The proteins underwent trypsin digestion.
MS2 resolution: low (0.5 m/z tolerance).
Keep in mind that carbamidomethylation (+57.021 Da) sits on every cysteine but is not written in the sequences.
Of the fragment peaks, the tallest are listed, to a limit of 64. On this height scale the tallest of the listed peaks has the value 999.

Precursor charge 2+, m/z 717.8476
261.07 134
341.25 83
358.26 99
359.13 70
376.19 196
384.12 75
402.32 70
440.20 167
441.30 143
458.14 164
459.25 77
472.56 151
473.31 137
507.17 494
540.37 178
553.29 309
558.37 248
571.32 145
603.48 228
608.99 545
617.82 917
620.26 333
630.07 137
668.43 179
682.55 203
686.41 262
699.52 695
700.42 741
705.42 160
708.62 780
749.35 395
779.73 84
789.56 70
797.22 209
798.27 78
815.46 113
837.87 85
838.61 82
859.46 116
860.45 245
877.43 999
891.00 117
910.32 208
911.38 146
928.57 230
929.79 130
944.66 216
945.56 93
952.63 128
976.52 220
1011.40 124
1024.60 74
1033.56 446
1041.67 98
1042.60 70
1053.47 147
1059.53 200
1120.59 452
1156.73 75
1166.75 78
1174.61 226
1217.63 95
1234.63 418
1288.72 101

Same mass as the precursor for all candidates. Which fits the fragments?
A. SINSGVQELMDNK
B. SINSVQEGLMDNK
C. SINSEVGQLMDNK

Answer: A
b and y ions matched in the spectrum: 20 for A, 14 for B and 15 for C.

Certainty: high
Annotated peaks:
* 261.07 = y2
* 358.26 = y3-H2O
* 376.19 = y3
* 384.12 = b4-H2O
* 402.32 = b4
* 459.25 = b5
* 507.17 = y4
* 540.37 = b6-H2O
* 558.37 = b6
* 608.99 = y11-H2O++
* 617.82 = y11++
* 620.26 = y5
* 668.43 = b7-H2O
* 686.41 = b7
* 708.62 = precursor-H2O++
* 749.35 = y6
* 815.46 = b8
* 859.46 = y7-H2O
* 860.45 = y7-NH3
* 877.43 = y7
* 928.57 = b9
* 976.52 = y8
* 1033.56 = y9
* 1059.53 = b10
* 1120.59 = y10
* 1156.73 = b11-H2O
* 1174.61 = b11
* 1217.63 = y11-NH3
* 1234.63 = y11
* 1288.72 = b12